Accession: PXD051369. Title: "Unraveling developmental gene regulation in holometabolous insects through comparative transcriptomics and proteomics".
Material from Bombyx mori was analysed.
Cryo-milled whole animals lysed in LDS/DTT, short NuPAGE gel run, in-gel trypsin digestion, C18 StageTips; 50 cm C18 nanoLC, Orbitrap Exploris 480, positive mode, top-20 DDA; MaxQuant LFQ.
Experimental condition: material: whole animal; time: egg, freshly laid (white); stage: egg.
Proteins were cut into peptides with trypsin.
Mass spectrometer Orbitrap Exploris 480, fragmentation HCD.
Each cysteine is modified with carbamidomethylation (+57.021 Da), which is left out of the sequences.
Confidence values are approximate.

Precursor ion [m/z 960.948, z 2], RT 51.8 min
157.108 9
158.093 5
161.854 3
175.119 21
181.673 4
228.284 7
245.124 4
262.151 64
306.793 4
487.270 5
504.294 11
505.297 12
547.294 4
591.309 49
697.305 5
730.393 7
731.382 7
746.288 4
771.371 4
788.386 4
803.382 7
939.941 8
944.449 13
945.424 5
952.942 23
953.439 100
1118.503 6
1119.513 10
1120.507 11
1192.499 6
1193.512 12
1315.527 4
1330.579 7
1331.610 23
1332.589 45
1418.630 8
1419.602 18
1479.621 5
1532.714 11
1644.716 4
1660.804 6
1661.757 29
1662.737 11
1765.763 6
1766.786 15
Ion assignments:
y(1) +R: 175.119
y(2) +S: 262.151
y(5) +TVE: 591.309
y(7) +PD: 803.382
b(4): 504.294
b(6) +PE: 730.393
b(9) +NCN: 1118.503
b(11) +PD: 1330.579
y(1)-H2O: 157.108
y(1)-NH3: 158.093
y(2)-NH3: 245.124
b(4)-NH3: 487.270
Leading candidate: RYALPENCNPDTVESR
Match confidence: 90%
Close rivals: nothing close
Modified residues: only the fixed ones | Elemental formula: C79H125N25O29S | Backbone bonds with an ion: 6 of 15 | Species: Bombyx mori | Observed mass: 1919.881 Da | Order not shown by the fragments: R1-L4, P5-E6, N7-N9, P10-D11, T12-E14